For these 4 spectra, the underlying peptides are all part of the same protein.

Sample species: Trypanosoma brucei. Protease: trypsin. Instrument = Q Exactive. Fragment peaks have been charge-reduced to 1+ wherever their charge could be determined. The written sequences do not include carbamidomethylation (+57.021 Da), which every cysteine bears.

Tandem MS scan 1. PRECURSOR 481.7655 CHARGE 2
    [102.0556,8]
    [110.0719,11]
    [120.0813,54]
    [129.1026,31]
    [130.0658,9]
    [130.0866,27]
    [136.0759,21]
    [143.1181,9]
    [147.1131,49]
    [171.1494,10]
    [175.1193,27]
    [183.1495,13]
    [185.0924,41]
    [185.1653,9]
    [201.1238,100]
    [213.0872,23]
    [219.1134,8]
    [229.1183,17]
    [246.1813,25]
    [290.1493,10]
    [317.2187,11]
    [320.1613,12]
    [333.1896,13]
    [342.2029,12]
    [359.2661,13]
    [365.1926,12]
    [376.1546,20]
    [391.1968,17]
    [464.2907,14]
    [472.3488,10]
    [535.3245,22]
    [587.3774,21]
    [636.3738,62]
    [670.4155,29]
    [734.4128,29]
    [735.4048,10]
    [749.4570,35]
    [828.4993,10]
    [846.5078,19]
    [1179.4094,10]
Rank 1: DLM(+15.99)DILVK - 99%
Fragment ions:
* 129.1026 = y1-H2O
* 130.0866 = y1-NH3
* 147.1131 = y1
* 201.1238 = a2
* 229.1183 = b2
* 246.1813 = y2
* 342.2029 = internal-DIL
* 359.2661 = y3
* 376.1546 = b3
* 472.3488 = y4
* 587.3774 = y5
* 670.4155 = y6-CH4SO
* 734.4128 = y6

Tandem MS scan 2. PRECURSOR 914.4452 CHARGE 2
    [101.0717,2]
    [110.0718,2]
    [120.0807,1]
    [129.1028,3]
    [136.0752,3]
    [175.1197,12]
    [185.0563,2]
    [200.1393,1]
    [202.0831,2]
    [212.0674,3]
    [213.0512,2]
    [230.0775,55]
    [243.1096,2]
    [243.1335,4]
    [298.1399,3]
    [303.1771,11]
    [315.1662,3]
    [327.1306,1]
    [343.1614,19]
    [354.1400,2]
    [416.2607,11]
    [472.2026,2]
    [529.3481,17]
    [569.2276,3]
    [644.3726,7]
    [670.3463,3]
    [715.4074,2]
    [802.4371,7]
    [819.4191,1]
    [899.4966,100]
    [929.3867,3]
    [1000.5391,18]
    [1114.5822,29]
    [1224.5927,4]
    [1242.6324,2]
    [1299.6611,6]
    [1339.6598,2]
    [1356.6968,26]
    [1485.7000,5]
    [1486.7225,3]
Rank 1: DNIEGGQNTPSADILQR - 99%
Fragment ions:
* 101.0717 = imm(Q)
* 175.1197 = y1
* 202.0831 = a2
* 212.0674 = b2-H2O
* 213.0512 = b2-NH3
* 230.0775 = b2
* 243.1096 = internal-QN
* 243.1335 = internal-IE
* 303.1771 = y2
* 315.1662 = a3
* 343.1614 = b3
* 416.2607 = y3
* 472.2026 = b4
* 529.3481 = y4
* 569.2276 = b6-NH3
* 644.3726 = y5
* 715.4074 = y6
* 802.4371 = y7
* 899.4966 = y8
* 929.3867 = b9
* 1000.5391 = y9
* 1114.5822 = y10
* 1242.6324 = y11
* 1299.6611 = y12
* 1339.6598 = y13-NH3
* 1356.6968 = y13
* 1485.7000 = y14

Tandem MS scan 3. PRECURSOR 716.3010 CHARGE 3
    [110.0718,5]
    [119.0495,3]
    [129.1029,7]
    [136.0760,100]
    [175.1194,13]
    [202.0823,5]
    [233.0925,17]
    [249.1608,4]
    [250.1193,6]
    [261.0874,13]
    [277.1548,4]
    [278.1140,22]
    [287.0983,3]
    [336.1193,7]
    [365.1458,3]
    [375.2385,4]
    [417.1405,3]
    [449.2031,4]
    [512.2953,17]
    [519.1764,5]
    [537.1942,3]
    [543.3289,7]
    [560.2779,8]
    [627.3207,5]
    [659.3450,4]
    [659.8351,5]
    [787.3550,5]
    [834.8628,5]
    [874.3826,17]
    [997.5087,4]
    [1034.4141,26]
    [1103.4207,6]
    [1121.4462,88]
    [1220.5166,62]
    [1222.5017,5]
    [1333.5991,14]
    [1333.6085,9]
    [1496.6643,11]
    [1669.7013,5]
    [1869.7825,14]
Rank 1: YNSNGDYIVSCSCDHTVR - 99%
Fragment ions:
* 110.0718 = imm(H)
* 136.0760 = imm(Y)
* 175.1194 = y1
* 202.0823 = internal-NS
* 249.1608 = internal-YI-CO
* 250.1193 = a2
* 261.0874 = b2-NH3
* 277.1548 = internal-YI
* 278.1140 = b2
* 287.0983 = internal-NGD
* 336.1193 = internal-GDY
* 365.1458 = b3
* 375.2385 = y3
* 449.2031 = internal-GDYI
* 512.2953 = y4
* 627.3207 = y5
* 787.3550 = y6
* 834.8628 = y14++
* 874.3826 = y7
* 1034.4141 = y8
* 1121.4462 = y9
* 1220.5166 = y10
* 1333.5991 = y11
* 1496.6643 = y12
* 1869.7825 = y16

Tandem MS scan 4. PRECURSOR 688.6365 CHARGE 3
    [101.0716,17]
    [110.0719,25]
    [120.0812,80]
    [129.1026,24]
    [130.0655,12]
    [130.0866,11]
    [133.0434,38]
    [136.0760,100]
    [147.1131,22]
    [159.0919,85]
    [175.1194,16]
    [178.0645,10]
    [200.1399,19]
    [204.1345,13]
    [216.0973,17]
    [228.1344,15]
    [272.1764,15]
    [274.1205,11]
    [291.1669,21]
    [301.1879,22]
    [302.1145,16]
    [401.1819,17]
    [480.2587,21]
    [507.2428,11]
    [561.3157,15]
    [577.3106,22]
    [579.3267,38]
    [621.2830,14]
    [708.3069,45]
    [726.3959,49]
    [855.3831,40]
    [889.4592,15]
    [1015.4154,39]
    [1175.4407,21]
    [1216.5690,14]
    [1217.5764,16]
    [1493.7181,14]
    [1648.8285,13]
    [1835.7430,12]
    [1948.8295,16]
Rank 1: GHTLAVFYCCFSNTDSGK - 99%
Fragment ions:
* 110.0719 = imm(H)
* 120.0812 = imm(F)
* 129.1026 = y1-H2O
* 130.0866 = y1-NH3
* 133.0434 = imm(C(cam))
* 136.0760 = imm(Y)
* 147.1131 = y1
* 204.1345 = y2
* 216.0973 = internal-NT
* 291.1669 = y3
* 480.2587 = b5
* 507.2428 = y5
* 561.3157 = b6-H2O
* 579.3267 = b6
* 621.2830 = y6
* 726.3959 = b7
* 855.3831 = y8
* 889.4592 = b8
* 1015.4154 = y9
* 1175.4407 = y10

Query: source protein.
Uncharacterized protein (Tb07.26A24.470, Q57X86).

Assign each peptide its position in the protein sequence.
DLMDILVK (27-34), DNIEGGQNTPSADILQR (48-64), YNSNGDYIVSCSCDHTVR (506-523), GHTLAVFYCCFSNTDSGK (538-555).

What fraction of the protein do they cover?
They account for 61 of the protein's 698 residues (9%).